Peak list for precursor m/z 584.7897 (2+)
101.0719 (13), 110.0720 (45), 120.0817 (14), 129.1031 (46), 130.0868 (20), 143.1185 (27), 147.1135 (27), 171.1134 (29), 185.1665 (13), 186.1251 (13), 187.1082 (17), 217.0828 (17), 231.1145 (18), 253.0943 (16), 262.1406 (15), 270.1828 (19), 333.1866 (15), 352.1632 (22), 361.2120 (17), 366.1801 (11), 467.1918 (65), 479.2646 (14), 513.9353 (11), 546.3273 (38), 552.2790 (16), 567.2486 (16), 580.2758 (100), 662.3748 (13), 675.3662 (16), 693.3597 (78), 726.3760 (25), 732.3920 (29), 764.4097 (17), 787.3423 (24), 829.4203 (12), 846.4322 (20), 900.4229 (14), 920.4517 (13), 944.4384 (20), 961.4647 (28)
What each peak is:
y1+ 147.1135
y7+ 764.4097
y1-H2O+ 129.1031
y1-NH3+ 130.0868
imm. Q 101.0719
imm. F 120.0817
Putative peptide: EFQNSTMALK
Estimated probability: 60%
Probably co-isolated: DVHDIIVDNGEGKVDK [z=3] - y2+ 262.1406, b3+ 352.1632, b4+ 467.1918, y5+ 546.3273, b5+ 580.2758, y6+ 675.3662, b6+ 693.3597, y7+ 732.3920, y8+ 846.4322, y9+ 961.4647

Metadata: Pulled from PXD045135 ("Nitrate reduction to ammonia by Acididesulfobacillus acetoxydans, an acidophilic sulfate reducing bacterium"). The sample was sourced from Acididesulfobacillus acetoxydans. Recorded for this sample: strain: DSM 29876; material: cells; medium: anoxic basal medium with glycerol and yeast extract; time: mid-exponential phase; treatment: nitrate as electron acceptor (20 mM nitrate). Proteins were digested with trypsin. Note that the data were acquired on Orbitrap Exploris 480 with HCD fragmentation.